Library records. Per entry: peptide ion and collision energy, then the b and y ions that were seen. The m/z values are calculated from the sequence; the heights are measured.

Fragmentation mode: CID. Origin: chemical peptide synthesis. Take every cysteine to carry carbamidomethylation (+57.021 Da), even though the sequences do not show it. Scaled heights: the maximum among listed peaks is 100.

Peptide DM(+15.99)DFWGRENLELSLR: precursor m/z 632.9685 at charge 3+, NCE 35
1. (188.121, 1) = y3(2+)
2. (263.070, 9) = b2
3. (288.203, 3) = y2
4. (309.184, 1) = y5(2+)
5. (365.727, 1) = y6(2+)
6. (375.235, 19) = y3
7. (378.097, 14) = b3
8. (422.748, 1) = y7(2+)
9. (462.687, 4) = b7(2+)
10. (487.269, 4) = y8(2+)
11. (488.319, 50) = y4
12. (525.165, 17) = b4
13. (527.208, 7) = b8(2+)
14. (565.320, 7) = y9(2+)
15. (584.230, 26) = b9(2+)
16. (593.831, 73) = y10(2+)
17. (617.362, 61) = y5
18. (640.772, 9) = b10(2+)
19. (686.870, 83) = y11(2+)
20. (705.293, 27) = b11(2+)
21. (711.244, 17) = b5
22. (730.446, 15) = y6
23. (760.404, 30) = y12(2+)
24. (761.835, 8) = b12(2+)
25. (768.266, 3) = b6
26. (805.351, 5) = b13(2+)
27. (817.918, 100) = y13(2+)
28. (844.489, 5) = y7
29. (861.893, 1) = b14(2+)
30. (891.436, 3) = y14(2+)
31. (924.367, 2) = b7
32. (973.531, 2) = y8
33. (1053.409, 4) = b8
34. (1167.452, 2) = b9
35. (1280.536, 1) = b10

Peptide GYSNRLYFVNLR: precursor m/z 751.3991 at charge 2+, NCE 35
1. (221.092, 1) = b2
2. (288.203, 7) = y2
3. (308.124, 2) = b3
4. (346.180, 1) = b6(2+)
5. (402.246, 16) = y3
6. (406.227, 2) = y6(2+)
7. (422.167, 1) = b4
8. (427.711, 3) = b7(2+)
9. (501.246, 24) = b8(2+)
10. (501.314, 24) = y4
11. (540.819, 13) = y8(2+)
12. (550.780, 7) = b9(2+)
13. (578.268, 32) = b5
14. (597.841, 13) = y9(2+)
15. (607.801, 19) = b10(2+)
16. (641.357, 19) = y10(2+)
17. (648.383, 51) = y5
18. (664.343, 16) = b11(2+)
19. (691.352, 21) = b6
20. (722.888, 100) = y11(2+)
21. (811.446, 72) = y6
22. (854.416, 30) = b7
23. (924.530, 80) = y7
24. (1001.484, 31) = b8
25. (1080.631, 1) = y8
26. (1100.552, 40) = b9
27. (1194.674, 3) = y9
28. (1214.595, 41) = b10
29. (1281.706, 1) = y10
30. (1327.679, 39) = b11
31. (1444.770, 1) = y11

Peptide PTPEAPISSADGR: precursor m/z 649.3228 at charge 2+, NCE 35
1. (199.108, 1) = b2
2. (232.140, 2) = y2
3. (296.160, 1) = b3
4. (347.167, 1) = y3
5. (353.180, 1) = y7(2+)
6. (401.706, 1) = y8(2+)
7. (418.204, 1) = y4
8. (425.203, 1) = b4
9. (437.225, 1) = y9(2+)
10. (496.240, 5) = b5
11. (501.746, 1) = y10(2+)
12. (505.237, 1) = y5
13. (550.273, 100) = y11(2+)
14. (592.269, 2) = y6
15. (593.293, 1) = b6
16. (600.796, 4) = y12(2+)
17. (705.353, 1) = y7
18. (706.377, 1) = b7
19. (793.409, 1) = b8
20. (802.405, 18) = y8
21. (873.442, 5) = y9
22. (880.441, 1) = b9
23. (951.478, 1) = b10
24. (1002.485, 1) = y10
25. (1066.505, 3) = b11
26. (1099.538, 15) = y11
27. (1123.527, 1) = b12
28. (1200.585, 1) = y12

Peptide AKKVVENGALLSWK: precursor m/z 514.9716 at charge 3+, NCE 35
1. (147.113, 3) = y1
2. (167.100, 1) = y2(2+)
3. (200.139, 10) = b2
4. (210.616, 1) = y3(2+)
5. (214.155, 1) = b4(2+)
6. (263.689, 1) = b5(2+)
7. (267.158, 3) = y4(2+)
8. (323.700, 7) = y5(2+)
9. (328.211, 8) = b6(2+)
10. (328.234, 8) = b3
11. (333.192, 12) = y2
12. (359.218, 4) = y6(2+)
13. (385.232, 12) = b7(2+)
14. (387.729, 3) = y7(2+)
15. (413.743, 9) = b8(2+)
16. (420.224, 52) = y3
17. (427.303, 22) = b4
18. (444.751, 6) = y8(2+)
19. (449.261, 29) = b9(2+)
20. (505.803, 32) = b10(2+)
21. (509.272, 12) = y9(2+)
22. (526.371, 9) = b5
23. (533.308, 90) = y4
24. (558.806, 7) = y10(2+)
25. (562.345, 10) = b11(2+)
26. (605.861, 5) = b12(2+)
27. (608.340, 5) = y11(2+)
28. (646.392, 100) = y5
29. (655.414, 18) = b6
30. (672.388, 87) = y12(2+)
31. (717.429, 25) = y6
32. (736.435, 10) = y13(2+)
33. (769.457, 7) = b7
34. (774.451, 37) = y7
35. (826.478, 3) = b8
36. (888.494, 14) = y8
37. (897.515, 10) = b9
38. (1010.599, 3) = b10
39. (1017.536, 1) = y9
40. (1116.605, 1) = y10
41. (1123.683, 1) = b11
42. (1210.715, 1) = b12
43. (1215.673, 1) = y11

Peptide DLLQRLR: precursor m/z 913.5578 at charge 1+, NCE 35
1. (288.203, 1) = y2
2. (342.202, 1) = b3
3. (444.304, 2) = y3
4. (470.261, 1) = b4
5. (572.363, 1) = y4
6. (626.362, 10) = b5
7. (685.447, 2) = y5
8. (739.446, 31) = b6
9. (798.531, 100) = y6

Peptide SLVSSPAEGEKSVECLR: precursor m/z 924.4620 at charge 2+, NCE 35
1. (288.203, 1) = y2
2. (300.192, 3) = b3
3. (387.224, 1) = b4
4. (448.234, 13) = y3
5. (474.256, 3) = b5
6. (539.271, 2) = y9(2+)
7. (543.277, 3) = b11(2+)
8. (571.309, 3) = b6
9. (577.276, 14) = y4
10. (636.328, 2) = b13(2+)
11. (639.311, 6) = y11(2+)
12. (642.346, 2) = b7
13. (676.345, 12) = y5
14. (687.838, 97) = y12(2+)
15. (731.354, 40) = y13(2+)
16. (763.377, 44) = y6
17. (771.388, 5) = b8
18. (774.870, 62) = y14(2+)
19. (780.864, 2) = b15(2+)
20. (824.404, 49) = y15(2+)
21. (828.410, 2) = b9
22. (837.406, 2) = b16(2+)
23. (891.472, 67) = y7
24. (957.452, 5) = b10
25. (1020.514, 8) = y8
26. (1077.536, 67) = y9
27. (1085.547, 4) = b11
28. (1172.579, 6) = b12
29. (1206.578, 18) = y10
30. (1271.648, 7) = b13
31. (1277.615, 14) = y11
32. (1374.668, 100) = y12
33. (1400.690, 11) = b14
34. (1461.700, 18) = y13
35. (1548.732, 23) = y14
36. (1560.721, 1) = b15
37. (1647.801, 2) = y15
38. (1673.805, 4) = b16

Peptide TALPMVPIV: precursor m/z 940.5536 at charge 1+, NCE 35
1. (286.176, 1) = b3
2. (328.223, 10) = y3
3. (383.229, 1) = b4
4. (427.292, 2) = y4
5. (514.269, 4) = b5
6. (558.332, 1) = y5
7. (613.338, 100) = b6
8. (655.385, 23) = y6
9. (710.391, 1) = b7
10. (768.469, 6) = y7
11. (823.475, 10) = b8

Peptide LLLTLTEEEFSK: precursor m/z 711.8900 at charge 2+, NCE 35
1. (227.175, 15) = b2
2. (234.145, 4) = y2
3. (340.259, 12) = b3
4. (381.213, 12) = y3
5. (435.198, 1) = y7(2+)
6. (441.307, 20) = b4
7. (491.740, 2) = y8(2+)
8. (510.256, 17) = y4
9. (542.264, 2) = y9(2+)
10. (554.391, 24) = b5
11. (598.806, 32) = y10(2+)
12. (639.298, 21) = y5
13. (655.348, 13) = y11(2+)
14. (655.439, 13) = b6
15. (768.341, 35) = y6
16. (784.482, 5) = b7
17. (869.389, 100) = y7
18. (913.524, 7) = b8
19. (982.473, 41) = y8
20. (1042.567, 9) = b9
21. (1083.520, 65) = y9
22. (1189.635, 6) = b10
23. (1196.604, 60) = y10
24. (1276.667, 5) = b11
25. (1309.689, 1) = y11